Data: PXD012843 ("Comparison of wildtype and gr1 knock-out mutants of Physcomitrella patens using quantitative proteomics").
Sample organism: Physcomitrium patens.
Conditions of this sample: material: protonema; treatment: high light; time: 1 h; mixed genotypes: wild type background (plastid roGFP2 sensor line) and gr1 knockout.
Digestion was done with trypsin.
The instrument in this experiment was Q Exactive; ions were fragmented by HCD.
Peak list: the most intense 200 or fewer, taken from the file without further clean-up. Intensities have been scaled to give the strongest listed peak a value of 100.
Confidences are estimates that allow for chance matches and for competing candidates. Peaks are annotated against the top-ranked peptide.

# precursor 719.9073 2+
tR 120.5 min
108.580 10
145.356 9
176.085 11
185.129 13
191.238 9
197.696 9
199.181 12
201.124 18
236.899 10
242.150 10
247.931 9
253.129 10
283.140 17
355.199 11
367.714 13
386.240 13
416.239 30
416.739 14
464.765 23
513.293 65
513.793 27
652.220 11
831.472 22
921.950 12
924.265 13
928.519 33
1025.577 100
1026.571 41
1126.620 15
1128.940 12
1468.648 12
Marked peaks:
b2 185.129
int IS 201.124
b3 242.150
y7++ 416.239
y7++ isotope 416.739
y8++ 464.765
y9++ 513.293
y9++ isotope 513.793
y7 831.472
y8 928.519
y9 1025.577
y10 1126.620
Candidates, best first: {"LAGATPPPPYVISR": "highly likely"}
Modifications: none; Calculated monoisotopic mass: 1437.7980 Da; Precursor mass error: +1.4 ppm; Intensity explained: 61%; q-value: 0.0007; Order taken from the database: L1-A2, P8-R14